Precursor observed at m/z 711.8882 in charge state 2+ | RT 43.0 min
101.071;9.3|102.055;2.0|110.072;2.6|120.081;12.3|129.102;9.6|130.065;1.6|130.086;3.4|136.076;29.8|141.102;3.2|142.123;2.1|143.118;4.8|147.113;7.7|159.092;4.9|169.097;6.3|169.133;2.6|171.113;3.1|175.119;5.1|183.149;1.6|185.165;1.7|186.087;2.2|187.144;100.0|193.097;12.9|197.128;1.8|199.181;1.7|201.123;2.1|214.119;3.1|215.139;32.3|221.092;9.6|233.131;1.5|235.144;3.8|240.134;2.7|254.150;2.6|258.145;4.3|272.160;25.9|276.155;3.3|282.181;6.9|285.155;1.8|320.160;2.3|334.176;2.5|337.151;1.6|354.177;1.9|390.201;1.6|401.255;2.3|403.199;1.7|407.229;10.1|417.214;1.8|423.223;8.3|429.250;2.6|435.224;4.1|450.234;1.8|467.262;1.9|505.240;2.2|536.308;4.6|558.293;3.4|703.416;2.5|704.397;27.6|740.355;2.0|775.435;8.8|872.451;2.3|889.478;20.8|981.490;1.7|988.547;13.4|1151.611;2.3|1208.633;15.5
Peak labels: [(147.113, "y1"), (276.155, "y2"), (423.223, "y3"), (536.308, "y4"), (704.397, "y6"), (775.435, "y7"), (889.478, "y8"), (988.547, "y9"), (1151.611, "y10"), (1208.633, "y11"), (215.139, "b2"), (272.160, "b3"), (435.224, "b4"), (129.102, "y1-H2O"), (130.086, "y1-NH3"), (258.145, "y2-H2O"), (872.451, "y8-NH3"), (197.128, "b2-H2O"), (254.150, "b3-H2O"), (417.214, "b4-H2O"), (187.144, "a2"), (407.229, "a4"), (141.102, "int AP-CO"), (143.118, "int LG-CO"), (169.097, "int AP"), (171.113, "int LG"), (186.087, "int NA"), (193.097, "int GY-CO"), (214.119, "int VN"), (221.092, "int GY"), (240.134, "int APA"), (282.181, "int PAL"), (285.155, "int VNA"), (320.160, "int GYV"), (334.176, "int LGY"), (354.177, "int NAPA"), (390.201, "int LFQ(+0.98)"), (429.250, "int PALF"), (558.293, "int PALFQ(+0.98)"), (120.081, "immonium F"), (136.076, "immonium Y")]
Call: TLGYVNAPALFQ(+0.98)K
Confidence: 99%
Close rivals: nothing close
Mods: deamidation on Q12 | Precursor mass error: +4.5 ppm | Bonds covered: 10 of 12 | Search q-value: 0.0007 | Protein: Aminotransferase (Cthe_0580, A3DCY7) | Protein positions: 279-291 | Taxon: Acetivibrio thermocellus | Stretches of unproven order: T1-L2, P8-A9

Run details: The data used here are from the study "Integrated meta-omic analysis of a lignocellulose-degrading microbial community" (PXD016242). Recorded for this sample: organism: SEM1b microbial consortium (Ruminiclostridium thermocellum, Coprothermobacter proteolyticus, Methanothermobacter thermautotrophicus and others); material: cells from culture; medium: spruce cellulose medium; time: 23 h. enzyme=trypsin. Precursors were fragmented using HCD; instrument: Q Exactive.